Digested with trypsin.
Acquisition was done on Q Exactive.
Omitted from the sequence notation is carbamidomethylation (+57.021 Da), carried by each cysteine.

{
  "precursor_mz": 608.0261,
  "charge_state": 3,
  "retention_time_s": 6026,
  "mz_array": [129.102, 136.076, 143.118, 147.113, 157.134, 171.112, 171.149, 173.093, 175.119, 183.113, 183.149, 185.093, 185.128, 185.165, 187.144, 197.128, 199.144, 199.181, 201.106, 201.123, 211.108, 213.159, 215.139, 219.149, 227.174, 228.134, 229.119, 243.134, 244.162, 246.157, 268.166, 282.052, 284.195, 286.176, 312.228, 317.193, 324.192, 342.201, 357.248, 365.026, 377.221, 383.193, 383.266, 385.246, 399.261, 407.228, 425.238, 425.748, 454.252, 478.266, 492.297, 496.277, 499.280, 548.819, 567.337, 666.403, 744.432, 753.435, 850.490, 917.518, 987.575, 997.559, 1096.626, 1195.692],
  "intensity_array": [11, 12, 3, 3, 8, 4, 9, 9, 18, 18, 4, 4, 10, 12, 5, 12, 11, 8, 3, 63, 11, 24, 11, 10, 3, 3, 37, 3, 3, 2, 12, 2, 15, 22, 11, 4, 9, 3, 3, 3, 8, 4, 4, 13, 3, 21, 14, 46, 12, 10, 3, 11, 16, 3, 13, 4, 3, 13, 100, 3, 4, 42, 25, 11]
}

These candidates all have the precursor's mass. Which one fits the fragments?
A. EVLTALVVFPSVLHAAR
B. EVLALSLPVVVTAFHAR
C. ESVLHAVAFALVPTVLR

EVLTALVVFPSVLHAAR, choice A.

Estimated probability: 99%
Marked peaks:
y1: 175.12
y2: 246.16
y3: 317.19
y4: 454.25
y5: 567.34
y6: 666.40
y7: 753.44
y7²⁺: 377.22
y8: 850.49
y8²⁺: 425.75
y9: 997.56
y9²⁺: 499.28
y10: 1096.63
y10²⁺: 548.82
y11: 1195.69
b2: 229.12
b3: 342.20
b2-H2O: 211.11
b3-H2O: 324.19
b4-H2O: 425.24
b5-H2O: 496.28
b14-H2O²⁺: 744.43
a2: 201.12
internal-AL-CO: 157.13
internal-VV-CO: 171.15
internal-TA: 173.09
internal-PS: 185.09
internal-AL: 185.13
internal-VL-CO: 185.17
internal-LT-CO: 187.14
internal-LT-H2O: 197.13
internal-VV: 199.14
internal-VL: 213.16
internal-LT: 215.14
internal-LTA-H2O: 268.17
internal-ALV: 284.20
internal-LTA: 286.18
internal-LVV: 312.23
internal-ALVV: 383.27
internal-VLTA: 385.25
internal-LTAL: 399.26